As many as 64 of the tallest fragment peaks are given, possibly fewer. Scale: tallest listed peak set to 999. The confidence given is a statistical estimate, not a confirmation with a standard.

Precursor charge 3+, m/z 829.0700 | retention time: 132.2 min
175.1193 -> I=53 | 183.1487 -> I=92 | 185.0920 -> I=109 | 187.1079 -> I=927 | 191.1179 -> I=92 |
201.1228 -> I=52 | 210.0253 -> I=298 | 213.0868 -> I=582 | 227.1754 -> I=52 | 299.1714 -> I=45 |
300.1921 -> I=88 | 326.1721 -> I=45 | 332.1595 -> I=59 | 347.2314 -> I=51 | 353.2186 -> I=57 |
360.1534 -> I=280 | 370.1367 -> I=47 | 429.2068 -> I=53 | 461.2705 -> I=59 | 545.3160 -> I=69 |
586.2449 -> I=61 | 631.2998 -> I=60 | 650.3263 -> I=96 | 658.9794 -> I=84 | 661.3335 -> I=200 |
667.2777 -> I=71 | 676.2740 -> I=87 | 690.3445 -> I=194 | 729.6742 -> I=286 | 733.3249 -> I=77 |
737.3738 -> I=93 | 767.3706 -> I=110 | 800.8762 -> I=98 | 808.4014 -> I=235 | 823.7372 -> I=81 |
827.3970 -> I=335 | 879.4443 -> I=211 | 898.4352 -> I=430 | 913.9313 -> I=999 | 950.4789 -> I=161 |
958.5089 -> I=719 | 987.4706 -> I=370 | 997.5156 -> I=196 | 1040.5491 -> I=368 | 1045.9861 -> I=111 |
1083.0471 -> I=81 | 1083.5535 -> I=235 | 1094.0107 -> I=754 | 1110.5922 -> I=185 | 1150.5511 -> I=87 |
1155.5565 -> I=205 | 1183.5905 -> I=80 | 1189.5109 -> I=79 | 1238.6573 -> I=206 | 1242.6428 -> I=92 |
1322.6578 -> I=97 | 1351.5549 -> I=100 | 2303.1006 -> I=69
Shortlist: {"SVLPDFPETEEMLVAHNDNLSK": 0.99}
Mods: none
Theoretical neutral mass: 2484.1843 Da
Cleavages seen: 12 of 21
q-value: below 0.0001
Observed mass: 2484.188 Da
Fragment matches:
  187.1079 b2
  300.1921 b3
  326.1721 internal-LPD
  347.2314 y3
  360.1534 internal-PDF
  461.2705 y4
  690.3445 y6
  800.8762 y14++
  827.3970 y7
  898.4352 y8
  913.9313 y16++
  987.4706 y17++
  997.5156 y9
  1110.5922 y10
Likely interfering peptide: LC[Carbamidomethyl]YVAHDFESELAAAASSSSLEK [z=3] - y8 808.4014, y9 879.4443, y10 950.4789, b11 1351.5549

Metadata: Sample: Caenorhabditis elegans. Sample conditions: material: whole worms; extract: tryptic digest of worm lysate. Peptides were produced with trypsin as the protease. The measurements were made on Q Exactive.